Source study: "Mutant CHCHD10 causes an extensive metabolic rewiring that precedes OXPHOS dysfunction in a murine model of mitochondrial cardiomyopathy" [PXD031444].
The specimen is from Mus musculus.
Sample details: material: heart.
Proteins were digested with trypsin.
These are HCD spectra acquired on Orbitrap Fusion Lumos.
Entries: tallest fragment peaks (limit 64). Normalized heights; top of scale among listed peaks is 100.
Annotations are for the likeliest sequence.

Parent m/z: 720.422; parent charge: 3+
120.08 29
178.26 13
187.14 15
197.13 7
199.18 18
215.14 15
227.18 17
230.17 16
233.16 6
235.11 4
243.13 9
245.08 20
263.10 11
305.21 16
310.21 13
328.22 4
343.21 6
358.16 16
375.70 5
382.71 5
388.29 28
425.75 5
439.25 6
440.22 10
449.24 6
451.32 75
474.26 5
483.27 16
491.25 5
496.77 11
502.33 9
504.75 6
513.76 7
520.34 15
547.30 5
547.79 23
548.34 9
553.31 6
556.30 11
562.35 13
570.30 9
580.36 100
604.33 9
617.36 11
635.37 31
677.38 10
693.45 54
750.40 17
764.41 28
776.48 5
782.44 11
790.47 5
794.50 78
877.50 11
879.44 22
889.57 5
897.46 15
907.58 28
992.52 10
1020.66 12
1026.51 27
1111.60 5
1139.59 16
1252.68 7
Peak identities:
451.32 y1 +K[TMTpro]
580.36 y2 +E
693.45 y3 +L
794.50 y4 +T
907.58 y5 +L
1020.66 y6 +L
263.10 b2 +FD
782.44 b4 +SK[TMTpro]
897.46 b5 +D
449.24 b5++
1026.51 b6 +E
513.76 b6++
1139.59 b7 +I
570.30 b7++
1252.68 b8 +L
562.35 y2-H2O
776.48 y4-H2O
889.57 y5-H2O
504.75 b6-H2O++
235.11 a2
1111.60 a7
187.14 internal LT-CO
197.13 internal LT-H2O
199.18 internal IL-CO
215.14 internal LT
227.18 internal IL
243.13 internal EI
245.08 internal DE
310.21 internal LLT-H2O
328.22 internal LLT
358.16 internal DEI
502.33 internal SK[TMTpro]-H2O
520.34 internal SK[TMTpro]
548.34 internal K[TMTpro]D
617.36 internal DSK[TMTpro]-H2O
635.37 internal DSK[TMTpro]
677.38 internal K[TMTpro]DE
750.40 internal DSK[TMTpro]D
764.41 internal SK[TMTpro]DE
120.08 F immonium
305.21 tag ion
Putative IDs:
- FDSK[TMTpro]DEILLTLEK[TMTpro], probability 0.99
Mods: a TMTpro tag on K4 and a TMTpro tag on K13
Theoretical neutral mass: 2158.2382 Da
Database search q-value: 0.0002
From protein: Mitochondrial-processing peptidase subunit alpha (Pmpca, Q9DC61)
Position in protein: 122-134
Residues the ladder does not order: F1-D2, S3-K4